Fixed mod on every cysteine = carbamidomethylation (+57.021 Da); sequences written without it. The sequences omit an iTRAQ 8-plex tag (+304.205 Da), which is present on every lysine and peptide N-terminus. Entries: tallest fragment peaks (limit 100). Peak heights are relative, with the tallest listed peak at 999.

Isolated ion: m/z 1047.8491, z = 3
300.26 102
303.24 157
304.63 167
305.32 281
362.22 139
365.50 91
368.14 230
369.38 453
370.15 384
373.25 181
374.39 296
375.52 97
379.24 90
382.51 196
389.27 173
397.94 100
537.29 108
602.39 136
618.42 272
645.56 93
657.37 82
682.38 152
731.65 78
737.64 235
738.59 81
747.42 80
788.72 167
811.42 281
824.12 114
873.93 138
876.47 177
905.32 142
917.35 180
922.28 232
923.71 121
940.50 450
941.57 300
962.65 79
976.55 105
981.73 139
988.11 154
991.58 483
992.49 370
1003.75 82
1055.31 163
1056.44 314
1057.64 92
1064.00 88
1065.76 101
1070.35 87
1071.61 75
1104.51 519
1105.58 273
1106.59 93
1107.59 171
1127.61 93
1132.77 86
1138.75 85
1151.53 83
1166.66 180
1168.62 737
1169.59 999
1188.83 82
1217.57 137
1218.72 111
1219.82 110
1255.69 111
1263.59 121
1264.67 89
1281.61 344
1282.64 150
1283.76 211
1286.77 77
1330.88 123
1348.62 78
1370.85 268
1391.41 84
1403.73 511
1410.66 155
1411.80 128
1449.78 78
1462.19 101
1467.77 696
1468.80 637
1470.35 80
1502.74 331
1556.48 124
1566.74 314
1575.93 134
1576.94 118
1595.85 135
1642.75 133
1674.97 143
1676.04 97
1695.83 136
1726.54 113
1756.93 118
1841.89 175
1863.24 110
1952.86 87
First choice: KGEFVNEYVGELIDEEECM(+15.99)AR - 99%
Mods: oxidation on M19 | Chemical formula: C121[13C]14H213N33[15N]2O46S2 | Monoisotopic mass: 3140.5256 Da | Error: -0.0 ppm | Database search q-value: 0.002 | Residues whose order the peaks leave open: F4-N6, E7-Y8, I13-D14, E17-R21
Ions assigned: 682.38 [y5+]; 811.42 [y6+]; 940.50 [y7+]; 1168.62 [y9+]; 1281.61 [y10+]; 1410.66 [y11+]; 1467.77 [y12+]; 1566.74 [y13+]; 737.64 [b1+]; 369.38 [b1++]; 397.94 [b2++]; 923.71 [b3+]; 1283.76 [b6+]; 1575.93 [b8+]; 788.72 [b8++]; 1674.97 [b9+]; 1151.53 [y9-NH3+]; 1449.78 [y12-H2O+]; 1841.89 [y15-NH3+]; 922.28 [b11-H2O++]; 738.59 [b1+ isotope]; 941.57 [y7+ isotope]; 1282.64 [y10+ isotope]; 1411.80 [y11+ isotope]; 1468.80 [y12+ isotope]; 1576.94 [b8+ isotope]; 1676.04 [b9+ isotope]

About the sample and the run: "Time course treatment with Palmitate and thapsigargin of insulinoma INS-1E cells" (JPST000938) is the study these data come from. The origin of the sample is Rattus rattus. Experimental condition: material: INS-1E insulinoma cells; strain: INS-1E. The protease here was trypsin. Fragmentation by CID; spectra measured on LTQ Orbitrap Velos. Low-resolution MS/MS; allow 0.5 m/z on fragment masses.